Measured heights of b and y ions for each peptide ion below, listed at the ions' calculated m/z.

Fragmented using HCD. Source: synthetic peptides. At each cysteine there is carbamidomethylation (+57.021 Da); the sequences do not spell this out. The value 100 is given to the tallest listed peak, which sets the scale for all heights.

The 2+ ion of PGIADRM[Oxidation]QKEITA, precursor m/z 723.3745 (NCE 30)
155.08 17 b2
191.10 16 y2
268.17 11 b3
304.19 3 y3
339.20 4 b4
433.23 3 y4
443.22 2 b8 2+
454.23 12 b5
507.26 24 b9 2+
561.32 6 y5
571.78 98 b10 2+
610.33 3 b6
628.33 100 b11 2+
674.85 5 y12 2+
678.85 56 b12 2+
885.42 9 b8
992.52 3 y8
1013.52 7 b9
1107.55 2 y9
1142.56 6 b10
1178.58 4 y10
1255.65 2 b11

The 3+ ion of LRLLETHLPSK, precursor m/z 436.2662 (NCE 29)
147.11 28 y1
234.14 22 y2
270.19 6 b2
291.17 30 y5 2+
331.20 80 y3
341.70 40 y6 2+
363.73 2 b6 2+
383.28 8 b3
406.22 1 y7 2+
432.26 100 b7 2+
444.28 43 y4
462.76 1 y8 2+
488.80 36 b8 2+
496.36 14 b4
519.30 2 y9 2+
537.33 4 b9 2+
580.84 13 b10 2+
581.34 14 y5
625.40 32 b5
726.45 30 b6
811.43 2 y7
863.51 15 b7
976.59 10 b8

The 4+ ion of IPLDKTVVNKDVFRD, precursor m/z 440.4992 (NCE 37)
134.04 8 y1
211.14 23 b2
290.15 9 y2
390.21 9 y6 2+
437.21 39 y3
447.23 12 y7 2+
496.76 12 y8 2+
516.95 3 y13 3+
536.28 89 y4
546.30 9 y9 2+
596.82 9 y10 2+
651.31 100 y5
660.87 12 y11 2+
718.38 11 y12 2+
774.92 7 y13 2+
779.40 34 y6
893.45 47 y7
992.52 35 y8
1091.58 17 y9
1192.63 14 y10

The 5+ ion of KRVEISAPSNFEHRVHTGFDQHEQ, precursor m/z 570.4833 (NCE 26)
147.08 44 y1
257.16 8 b4 2+
276.12 11 y2
285.20 3 b2
313.70 19 b5 2+
357.22 14 b6 2+
392.74 31 b7 2+
413.18 14 y3
481.20 3 y8 2+
497.57 6 y12 3+
513.31 39 b4
541.24 22 y4
541.80 8 b10 2+
551.29 6 b14 3+
626.40 19 b5
656.26 8 y5
656.63 14 y16 3+
663.69 6 b17 3+
677.32 11 y11 2+
688.98 100 y17 3+
712.66 8 y18 3+
741.67 8 y19 3+
745.85 22 y12 2+
784.47 31 b7
803.33 11 y6
810.37 6 y13 2+
860.35 11 y7
883.90 8 y14 2+
940.92 6 y15 2+
961.40 8 y8
984.44 8 y16 2+

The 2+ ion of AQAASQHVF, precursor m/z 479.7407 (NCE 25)
166.09 24 y1
200.10 64 b2
265.15 2 y2
271.14 20 b3
342.18 7 b4
347.67 3 b7 2+
397.20 2 b8 2+
402.21 8 y3
429.21 3 b5
444.22 5 y8 2+
530.27 3 y4
617.30 17 y5
688.34 28 y6
694.33 2 b7
759.38 100 y7
793.40 3 b8

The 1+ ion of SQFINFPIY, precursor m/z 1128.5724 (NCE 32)
216.10 86 b2
295.17 8 y2
363.17 100 b3
392.22 79 y3
476.25 20 b4
539.29 33 y4
590.29 14 b5
737.36 46 b6

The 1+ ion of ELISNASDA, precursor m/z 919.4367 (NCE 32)
205.08 14 y2
243.13 100 b2
292.11 11 y3
356.22 19 b3
363.15 10 y4
443.25 9 b4
477.19 5 y5
557.29 4 b5
564.23 5 y6
628.33 22 b6

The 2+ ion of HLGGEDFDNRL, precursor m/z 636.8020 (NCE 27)
251.15 67 b2
308.17 3 b3
365.19 1 b4
402.25 27 y3
494.24 3 b5
517.27 2 y4
568.27 4 y10 2+
571.25 4 b10 2+
609.26 7 b6
664.34 10 y5
756.33 1 b7
779.37 5 y6
871.36 18 b8
908.41 2 y7
965.43 7 y8
1022.45 100 y9
1135.54 26 y10

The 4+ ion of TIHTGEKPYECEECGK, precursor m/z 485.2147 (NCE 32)
147.11 20 y1
182.59 3 y3 2+
204.13 58 y2
215.14 9 b2
247.11 2 y4 2+
343.18 4 b9 3+
352.20 42 b3
364.16 100 y3
386.19 5 b10 3+
391.64 9 y6 2+
432.73 3 b8 2+
453.25 11 b4
493.21 83 y4
510.27 4 b5
514.26 23 b9 2+
575.24 18 y14 3+
578.79 44 b10 2+
586.22 29 y9 2+
612.93 4 y15 3+
622.25 50 y5
639.31 22 b6
658.80 23 b11 2+
723.32 7 b12 2+
743.30 4 y12 2+
767.40 8 b7
782.28 26 y6
793.83 13 y13 2+
911.32 4 y7
1171.44 7 y9